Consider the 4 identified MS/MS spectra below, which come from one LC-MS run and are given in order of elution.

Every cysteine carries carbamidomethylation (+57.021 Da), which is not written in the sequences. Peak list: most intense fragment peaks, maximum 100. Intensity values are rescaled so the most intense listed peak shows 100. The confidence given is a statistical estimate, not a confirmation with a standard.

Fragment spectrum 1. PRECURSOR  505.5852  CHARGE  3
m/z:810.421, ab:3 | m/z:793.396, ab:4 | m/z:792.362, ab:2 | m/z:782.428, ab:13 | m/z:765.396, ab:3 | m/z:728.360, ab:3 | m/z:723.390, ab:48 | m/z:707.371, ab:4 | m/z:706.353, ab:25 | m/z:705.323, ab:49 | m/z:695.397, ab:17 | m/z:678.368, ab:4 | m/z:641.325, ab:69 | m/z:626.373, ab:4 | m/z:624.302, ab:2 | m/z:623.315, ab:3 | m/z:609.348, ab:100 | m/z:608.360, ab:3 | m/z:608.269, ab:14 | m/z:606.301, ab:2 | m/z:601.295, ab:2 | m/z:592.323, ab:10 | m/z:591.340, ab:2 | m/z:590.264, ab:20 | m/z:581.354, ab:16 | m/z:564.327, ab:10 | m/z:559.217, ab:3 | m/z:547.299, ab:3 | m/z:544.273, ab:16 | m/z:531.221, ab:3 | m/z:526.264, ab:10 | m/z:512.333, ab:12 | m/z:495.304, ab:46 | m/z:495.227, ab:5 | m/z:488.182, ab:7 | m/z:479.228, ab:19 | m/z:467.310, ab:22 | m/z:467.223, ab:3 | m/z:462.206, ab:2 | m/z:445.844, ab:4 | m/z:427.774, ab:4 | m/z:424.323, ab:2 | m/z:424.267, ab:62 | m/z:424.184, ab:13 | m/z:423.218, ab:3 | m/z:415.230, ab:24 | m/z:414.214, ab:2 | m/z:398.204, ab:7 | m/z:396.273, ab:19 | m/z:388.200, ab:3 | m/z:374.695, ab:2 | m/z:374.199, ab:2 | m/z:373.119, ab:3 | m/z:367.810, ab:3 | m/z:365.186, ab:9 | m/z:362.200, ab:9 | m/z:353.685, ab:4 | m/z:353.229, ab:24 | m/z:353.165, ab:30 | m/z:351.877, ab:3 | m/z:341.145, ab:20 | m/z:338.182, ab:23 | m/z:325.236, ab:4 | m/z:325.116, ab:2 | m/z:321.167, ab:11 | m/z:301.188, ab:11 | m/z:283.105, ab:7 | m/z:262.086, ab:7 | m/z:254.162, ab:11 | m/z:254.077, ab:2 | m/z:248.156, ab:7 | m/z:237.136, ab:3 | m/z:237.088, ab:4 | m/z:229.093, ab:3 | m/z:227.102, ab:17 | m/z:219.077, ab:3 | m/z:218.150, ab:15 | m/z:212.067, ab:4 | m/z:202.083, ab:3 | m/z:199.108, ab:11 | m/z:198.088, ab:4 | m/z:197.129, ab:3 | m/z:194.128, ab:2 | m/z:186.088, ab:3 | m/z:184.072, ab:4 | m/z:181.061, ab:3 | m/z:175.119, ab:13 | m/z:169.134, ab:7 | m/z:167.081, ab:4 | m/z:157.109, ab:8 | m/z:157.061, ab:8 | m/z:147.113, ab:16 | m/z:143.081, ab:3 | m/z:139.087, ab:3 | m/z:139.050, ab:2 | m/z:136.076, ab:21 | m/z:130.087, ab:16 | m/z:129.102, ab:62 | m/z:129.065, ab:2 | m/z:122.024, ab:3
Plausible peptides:
1) RPVAANNSPENM[+15.9949]AK (confidence 99%)
Calculated mass: 1513.7307 Da | Mass error: +2.0 ppm | Precursor neutral mass: 1513.734 Da
Assignments: 147.113 = y1; 218.150 = y2; 365.186 = y3; 479.228 = y4; 608.269 = y5; 705.323 = y6; 353.165 = y6^2; 792.362 = y7; 254.162 = b2; 353.229 = b3; 424.267 = b4; 495.304 = b5; 248.156 = b5^2; 609.348 = b6; 723.390 = b7; 362.200 = b7^2; 810.421 = b8; 129.102 = y1-H2O; 130.087 = y1-NH3; 301.188 = y3-CH4SO; 415.230 = y4-CH4SO; 462.206 = y4-NH3; 544.273 = y5-CH4SO; 590.264 = y5-H2O; 641.325 = y6-CH4SO; 321.167 = y6-CH4SO^2; 728.360 = y7-CH4SO; 237.136 = b2-NH3; 591.340 = b6-H2O; 592.323 = b6-NH3; 353.685 = b7-NH3^2; 793.396 = b8-NH3; 325.236 = a3; 396.273 = a4; 467.310 = a5; 581.354 = a6; 695.397 = a7; 782.428 = a8; 143.081 = int. AA; 169.134 = int. PV-CO; 184.072 = int. NS-H2O; 186.088 = int. AN; 197.129 = int. PV; 199.108 = int. PE-CO; 202.083 = int. NS; 227.102 = int. PE; 229.093 = int. NN; 262.086 = int. NM[+15.9949]; 341.145 = int. PEN; 488.182 = int. PENM[+15.9949]; 559.217 = int. PENM[+15.9949]A

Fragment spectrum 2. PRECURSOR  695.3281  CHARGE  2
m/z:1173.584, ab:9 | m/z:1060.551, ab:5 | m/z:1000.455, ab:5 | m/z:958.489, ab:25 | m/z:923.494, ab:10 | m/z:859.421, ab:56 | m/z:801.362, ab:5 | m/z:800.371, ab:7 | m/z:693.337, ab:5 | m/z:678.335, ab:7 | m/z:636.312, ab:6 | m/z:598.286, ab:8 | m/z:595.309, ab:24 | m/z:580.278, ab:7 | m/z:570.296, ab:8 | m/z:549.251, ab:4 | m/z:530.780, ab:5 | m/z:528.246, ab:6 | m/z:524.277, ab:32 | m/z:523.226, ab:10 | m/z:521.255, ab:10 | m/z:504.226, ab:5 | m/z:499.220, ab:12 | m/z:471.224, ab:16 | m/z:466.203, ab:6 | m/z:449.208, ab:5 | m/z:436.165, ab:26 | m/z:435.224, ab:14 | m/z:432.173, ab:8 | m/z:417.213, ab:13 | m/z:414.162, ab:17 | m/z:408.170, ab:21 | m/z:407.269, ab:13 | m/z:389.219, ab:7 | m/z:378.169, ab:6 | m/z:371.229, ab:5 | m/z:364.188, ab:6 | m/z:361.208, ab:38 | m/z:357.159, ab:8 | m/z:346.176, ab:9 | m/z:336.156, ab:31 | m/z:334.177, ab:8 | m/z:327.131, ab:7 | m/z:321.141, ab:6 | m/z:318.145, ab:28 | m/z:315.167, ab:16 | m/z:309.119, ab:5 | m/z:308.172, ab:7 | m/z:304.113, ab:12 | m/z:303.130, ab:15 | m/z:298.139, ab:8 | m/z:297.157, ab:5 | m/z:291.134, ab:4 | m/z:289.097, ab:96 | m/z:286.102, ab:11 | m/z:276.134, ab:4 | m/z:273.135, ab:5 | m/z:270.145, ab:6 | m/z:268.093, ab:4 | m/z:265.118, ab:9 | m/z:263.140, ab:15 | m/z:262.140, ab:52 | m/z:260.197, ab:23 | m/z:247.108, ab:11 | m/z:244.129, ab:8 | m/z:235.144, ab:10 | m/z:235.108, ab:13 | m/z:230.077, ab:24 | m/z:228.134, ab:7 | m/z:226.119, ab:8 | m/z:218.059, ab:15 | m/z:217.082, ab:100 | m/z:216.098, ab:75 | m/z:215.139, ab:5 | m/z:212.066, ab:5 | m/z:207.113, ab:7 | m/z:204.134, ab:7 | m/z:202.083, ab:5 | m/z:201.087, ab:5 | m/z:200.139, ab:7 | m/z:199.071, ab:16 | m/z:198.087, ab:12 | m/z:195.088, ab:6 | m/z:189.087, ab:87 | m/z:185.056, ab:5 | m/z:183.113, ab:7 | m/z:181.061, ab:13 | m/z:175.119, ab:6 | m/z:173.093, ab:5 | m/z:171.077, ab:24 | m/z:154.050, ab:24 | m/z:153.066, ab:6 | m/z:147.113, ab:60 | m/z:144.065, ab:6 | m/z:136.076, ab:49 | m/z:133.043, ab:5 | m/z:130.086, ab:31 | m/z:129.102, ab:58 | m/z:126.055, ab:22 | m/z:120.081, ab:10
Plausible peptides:
1) SESQVYTAYVDK (confidence 99%)
Calculated mass: 1388.6460 Da | Mass error: -3.1 ppm | Precursor neutral mass: 1388.642 Da
Assignments: 147.113 = y1; 262.140 = y2; 361.208 = y3; 524.277 = y4; 595.309 = y5; 859.421 = y7; 958.489 = y8; 1173.584 = y10; 217.082 = b2; 304.113 = b3; 432.173 = b4; 129.102 = y1-H2O; 130.086 = y1-NH3; 244.129 = y2-H2O; 199.071 = b2-H2O; 286.102 = b3-H2O; 414.162 = b4-H2O; 189.087 = a2; 297.157 = int. SQV-H2O; 315.167 = int. SQV; 318.145 = int. YTA-H2O; 334.177 = int. AYV; 336.156 = int. YTA; 346.176 = int. VYT-H2O; 364.188 = int. VYT; 378.169 = int. YVD; 435.224 = int. VYTA; 499.220 = int. YTAY; 136.076 = Y immonium

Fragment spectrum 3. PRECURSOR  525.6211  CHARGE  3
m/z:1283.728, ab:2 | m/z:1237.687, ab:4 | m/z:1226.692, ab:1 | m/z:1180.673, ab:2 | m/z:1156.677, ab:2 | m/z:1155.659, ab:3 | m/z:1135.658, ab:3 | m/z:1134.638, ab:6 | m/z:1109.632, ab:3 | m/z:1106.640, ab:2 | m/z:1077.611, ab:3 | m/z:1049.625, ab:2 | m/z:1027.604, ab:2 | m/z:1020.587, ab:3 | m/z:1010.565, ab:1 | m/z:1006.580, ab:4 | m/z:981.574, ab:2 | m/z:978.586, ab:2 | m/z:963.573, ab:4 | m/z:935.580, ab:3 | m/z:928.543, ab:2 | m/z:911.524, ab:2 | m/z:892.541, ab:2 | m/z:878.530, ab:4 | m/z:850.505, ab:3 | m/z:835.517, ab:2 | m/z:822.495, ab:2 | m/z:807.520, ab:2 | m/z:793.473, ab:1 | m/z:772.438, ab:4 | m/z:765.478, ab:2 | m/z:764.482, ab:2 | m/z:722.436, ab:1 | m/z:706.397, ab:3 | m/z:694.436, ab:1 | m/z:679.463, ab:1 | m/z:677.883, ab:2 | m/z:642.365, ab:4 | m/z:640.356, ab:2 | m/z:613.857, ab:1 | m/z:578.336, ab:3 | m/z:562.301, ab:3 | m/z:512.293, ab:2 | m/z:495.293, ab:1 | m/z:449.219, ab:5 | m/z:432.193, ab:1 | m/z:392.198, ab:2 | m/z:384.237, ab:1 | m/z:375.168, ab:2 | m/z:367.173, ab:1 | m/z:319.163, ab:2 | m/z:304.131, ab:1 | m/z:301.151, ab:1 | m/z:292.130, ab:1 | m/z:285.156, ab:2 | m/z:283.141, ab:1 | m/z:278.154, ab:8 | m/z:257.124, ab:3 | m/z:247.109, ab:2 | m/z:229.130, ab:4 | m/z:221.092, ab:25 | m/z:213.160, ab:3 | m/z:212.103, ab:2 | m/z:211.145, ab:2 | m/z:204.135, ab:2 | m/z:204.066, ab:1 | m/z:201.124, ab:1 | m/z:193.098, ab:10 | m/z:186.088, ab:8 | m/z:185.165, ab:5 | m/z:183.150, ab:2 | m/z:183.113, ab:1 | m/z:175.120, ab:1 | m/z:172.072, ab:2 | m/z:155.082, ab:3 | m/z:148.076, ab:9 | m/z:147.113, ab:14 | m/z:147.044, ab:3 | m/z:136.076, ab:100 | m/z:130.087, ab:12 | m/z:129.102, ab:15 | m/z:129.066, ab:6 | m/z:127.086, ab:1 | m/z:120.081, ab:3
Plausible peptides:
1) YGAGAGAVRPIIGNMK (confidence 99%)
Calculated mass: 1573.8399 Da | Mass error: +1.0 ppm | Precursor neutral mass: 1573.841 Da
Assignments: 147.113 = y1; 278.154 = y2; 392.198 = y3; 449.219 = y4; 562.301 = y5; 772.438 = y7; 928.543 = y8; 1027.604 = y9; 1155.659 = y11; 578.336 = y11^2; 1226.692 = y12; 613.857 = y12^2; 1283.728 = y13; 642.365 = y13^2; 677.883 = y14^2; 706.397 = y15^2; 221.092 = b2; 292.130 = b3; 129.102 = y1-H2O; 130.087 = y1-NH3; 375.168 = y3-NH3; 432.193 = y4-NH3; 911.524 = y8-NH3; 640.356 = b14-H2O^2; 193.098 = a2; 129.066 = int. GA; 172.072 = int. GN; 183.150 = int. PI-CO; 186.088 = int. GAG; 211.145 = int. PI; 257.124 = int. GAGA; 285.156 = int. IGN; 384.237 = int. GAVR; 495.293 = int. PIIGN; 136.076 = Y immonium

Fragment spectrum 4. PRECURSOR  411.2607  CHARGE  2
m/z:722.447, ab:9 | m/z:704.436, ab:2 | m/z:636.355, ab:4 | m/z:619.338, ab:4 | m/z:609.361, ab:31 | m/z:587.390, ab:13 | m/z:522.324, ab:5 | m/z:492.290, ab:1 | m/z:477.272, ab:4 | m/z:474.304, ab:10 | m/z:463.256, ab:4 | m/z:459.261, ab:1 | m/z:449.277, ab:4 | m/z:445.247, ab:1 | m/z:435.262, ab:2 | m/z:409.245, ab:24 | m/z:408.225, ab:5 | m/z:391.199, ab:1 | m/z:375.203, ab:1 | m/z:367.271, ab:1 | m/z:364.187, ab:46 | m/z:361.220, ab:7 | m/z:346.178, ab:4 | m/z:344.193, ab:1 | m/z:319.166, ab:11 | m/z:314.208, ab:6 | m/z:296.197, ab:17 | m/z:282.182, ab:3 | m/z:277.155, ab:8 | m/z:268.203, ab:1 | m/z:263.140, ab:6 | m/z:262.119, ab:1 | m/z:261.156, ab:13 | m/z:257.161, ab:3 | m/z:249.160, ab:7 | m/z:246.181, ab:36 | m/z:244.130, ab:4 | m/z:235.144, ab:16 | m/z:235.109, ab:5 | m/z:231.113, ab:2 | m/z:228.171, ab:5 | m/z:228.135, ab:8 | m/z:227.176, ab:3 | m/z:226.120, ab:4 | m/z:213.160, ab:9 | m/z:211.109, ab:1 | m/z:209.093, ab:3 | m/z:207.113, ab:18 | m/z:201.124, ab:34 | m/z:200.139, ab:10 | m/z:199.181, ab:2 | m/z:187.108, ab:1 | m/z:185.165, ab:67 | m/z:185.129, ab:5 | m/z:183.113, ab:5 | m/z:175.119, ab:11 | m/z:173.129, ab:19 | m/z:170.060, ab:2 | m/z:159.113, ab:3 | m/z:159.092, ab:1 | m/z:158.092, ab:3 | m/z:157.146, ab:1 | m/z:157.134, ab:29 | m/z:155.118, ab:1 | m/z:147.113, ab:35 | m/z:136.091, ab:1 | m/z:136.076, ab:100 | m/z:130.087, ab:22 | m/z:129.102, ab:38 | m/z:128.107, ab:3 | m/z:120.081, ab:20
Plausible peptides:
1) VLSLYVK (confidence 99%)
Calculated mass: 820.5058 Da | Mass error: +1.2 ppm | Precursor neutral mass: 820.507 Da
Assignments: 147.113 = y1; 246.181 = y2; 409.245 = y3; 522.324 = y4; 609.361 = y5; 722.447 = y6; 213.160 = b2; 129.102 = y1-H2O; 130.087 = y1-NH3; 228.171 = y2-H2O; 704.436 = y6-H2O; 282.182 = b3-H2O; 185.165 = a2; 173.129 = int. LS-CO; 183.113 = int. LS-H2O; 201.124 = int. LS; 235.144 = int. YV-CO; 249.160 = int. LY-CO; 263.140 = int. YV; 277.155 = int. LY; 296.197 = int. LSL-H2O; 314.208 = int. LSL; 346.178 = int. SLY-H2O; 364.187 = int. SLY; 463.256 = int. SLYV; 477.272 = int. LSLY; 136.076 = Y immonium

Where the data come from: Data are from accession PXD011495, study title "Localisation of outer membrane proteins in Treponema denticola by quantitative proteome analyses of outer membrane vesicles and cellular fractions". Organism of origin: Treponema denticola ATCC 35405. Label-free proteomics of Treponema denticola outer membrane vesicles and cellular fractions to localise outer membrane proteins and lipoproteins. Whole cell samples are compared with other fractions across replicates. The protease used was trypsin. Recorded with HCD fragmentation (instrument: Q Exactive).